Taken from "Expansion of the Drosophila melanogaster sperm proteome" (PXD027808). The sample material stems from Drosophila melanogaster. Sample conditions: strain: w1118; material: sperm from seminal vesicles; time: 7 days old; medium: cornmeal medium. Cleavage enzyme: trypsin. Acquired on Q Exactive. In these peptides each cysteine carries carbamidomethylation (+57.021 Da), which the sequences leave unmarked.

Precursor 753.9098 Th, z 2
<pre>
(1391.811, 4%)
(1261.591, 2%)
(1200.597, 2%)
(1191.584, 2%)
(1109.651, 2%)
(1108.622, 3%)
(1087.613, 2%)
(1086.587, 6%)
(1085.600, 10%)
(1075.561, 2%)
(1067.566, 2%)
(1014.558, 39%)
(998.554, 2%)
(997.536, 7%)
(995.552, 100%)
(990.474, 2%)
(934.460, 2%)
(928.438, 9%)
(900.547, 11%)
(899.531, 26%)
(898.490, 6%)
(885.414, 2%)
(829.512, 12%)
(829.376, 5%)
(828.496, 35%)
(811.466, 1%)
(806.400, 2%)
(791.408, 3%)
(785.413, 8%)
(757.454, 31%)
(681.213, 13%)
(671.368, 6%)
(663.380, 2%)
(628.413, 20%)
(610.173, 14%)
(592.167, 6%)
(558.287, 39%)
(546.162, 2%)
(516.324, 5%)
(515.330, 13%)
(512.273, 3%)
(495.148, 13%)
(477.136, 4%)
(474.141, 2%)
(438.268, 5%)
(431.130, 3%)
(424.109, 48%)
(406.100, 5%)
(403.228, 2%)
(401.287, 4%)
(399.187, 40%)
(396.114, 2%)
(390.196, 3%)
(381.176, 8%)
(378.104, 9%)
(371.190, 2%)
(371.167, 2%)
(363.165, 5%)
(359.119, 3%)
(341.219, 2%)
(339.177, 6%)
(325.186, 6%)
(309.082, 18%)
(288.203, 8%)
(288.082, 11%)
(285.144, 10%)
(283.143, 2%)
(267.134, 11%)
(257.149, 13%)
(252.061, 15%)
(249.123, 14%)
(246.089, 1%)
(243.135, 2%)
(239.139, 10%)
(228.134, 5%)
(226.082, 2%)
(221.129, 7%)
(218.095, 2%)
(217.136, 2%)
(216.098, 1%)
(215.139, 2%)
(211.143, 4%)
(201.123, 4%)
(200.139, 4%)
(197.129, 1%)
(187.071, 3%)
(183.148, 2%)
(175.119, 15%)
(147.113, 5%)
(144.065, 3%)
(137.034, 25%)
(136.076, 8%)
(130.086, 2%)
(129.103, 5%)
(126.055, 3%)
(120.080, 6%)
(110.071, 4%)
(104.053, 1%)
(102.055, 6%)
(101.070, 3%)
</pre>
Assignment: (ac)-ELNLPLNLPAGGEK
Assignment confidence: good, 85%
Mods: acetylation on the N-terminus
Precursor error: -2.6 ppm
Matched intensity: 33%
Cleavages seen: 9 of 13
Neutral mass: 1505.805 Da
Order taken from the database: E1-L2, P9-A10, G11-E13
Interpreted peaks:
imm E	102.055
y1-H2O	129.103
y1-NH3	130.086
a1	144.065
y1	147.113
a2	257.149
b2-H2O	267.134
b2	285.144
internal NLP	325.186
internal LNL	341.219
a3	371.190
b3-H2O	381.176
y4	390.196
b3	399.187
internal LNLP	438.268
b4	512.273
y6	558.287
y7	671.368
y8	785.413
y9	898.490
y10	995.552
y11	1108.622